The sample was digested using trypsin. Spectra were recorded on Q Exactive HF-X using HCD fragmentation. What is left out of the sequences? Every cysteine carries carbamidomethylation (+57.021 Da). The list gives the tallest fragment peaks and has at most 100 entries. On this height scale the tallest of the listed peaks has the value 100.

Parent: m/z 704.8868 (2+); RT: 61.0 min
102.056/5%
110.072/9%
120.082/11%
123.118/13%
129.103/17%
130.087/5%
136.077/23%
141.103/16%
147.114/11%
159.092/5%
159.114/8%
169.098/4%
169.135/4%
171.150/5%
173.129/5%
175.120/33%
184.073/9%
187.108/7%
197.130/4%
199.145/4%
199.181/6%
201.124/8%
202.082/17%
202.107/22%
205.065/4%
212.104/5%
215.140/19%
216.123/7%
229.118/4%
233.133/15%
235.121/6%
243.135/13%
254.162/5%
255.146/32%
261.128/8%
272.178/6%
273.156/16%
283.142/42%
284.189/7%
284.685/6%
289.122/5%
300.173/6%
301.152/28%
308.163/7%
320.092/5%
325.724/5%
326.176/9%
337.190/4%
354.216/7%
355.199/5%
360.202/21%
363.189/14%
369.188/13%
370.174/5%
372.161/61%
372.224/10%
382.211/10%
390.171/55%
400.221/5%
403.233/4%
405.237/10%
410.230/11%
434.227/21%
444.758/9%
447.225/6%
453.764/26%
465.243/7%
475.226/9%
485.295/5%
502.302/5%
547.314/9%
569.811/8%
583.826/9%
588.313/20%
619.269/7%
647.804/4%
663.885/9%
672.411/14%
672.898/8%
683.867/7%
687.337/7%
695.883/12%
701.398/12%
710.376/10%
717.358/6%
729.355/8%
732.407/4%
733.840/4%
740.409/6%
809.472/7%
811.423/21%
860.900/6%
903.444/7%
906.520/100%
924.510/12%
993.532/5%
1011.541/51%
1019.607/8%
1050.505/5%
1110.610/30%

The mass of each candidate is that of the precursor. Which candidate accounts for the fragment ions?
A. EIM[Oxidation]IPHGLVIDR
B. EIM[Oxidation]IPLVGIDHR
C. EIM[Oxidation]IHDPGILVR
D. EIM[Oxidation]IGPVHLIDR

A
Per candidate, the matched b and y ions number 13 for A, 9 for B, 7 for C and 9 for D.

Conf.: confident
Assignments:
m/z 906.520: y8
m/z 372.161: b3-H2O
m/z 390.171: b3
m/z 175.120: y1
m/z 453.764: y8++
m/z 215.140: a2
m/z 672.411: y6
m/z 369.188: b6++
m/z 243.135: b2
m/z 695.883: parent-H2O++
m/z 405.237: y7++
m/z 444.758: y8-H2O++
m/z 583.826: y10++
m/z 110.072: imm H
m/z 326.176: b3-CH4SO
m/z 1019.607: y9
m/z 809.472: y7
m/z 502.302: y4
m/z 102.056: a1
m/z 403.233: y3
Probable second peptide in the scan: GGSVVSLTYIASEK (2+), giving y1 147.114, b3 202.082, b4 301.152, y3 363.189, b5 400.221, y4 434.227, y5 547.314, y6 710.376, y7 811.423, y8 924.510, y9 1011.541, y10 1110.610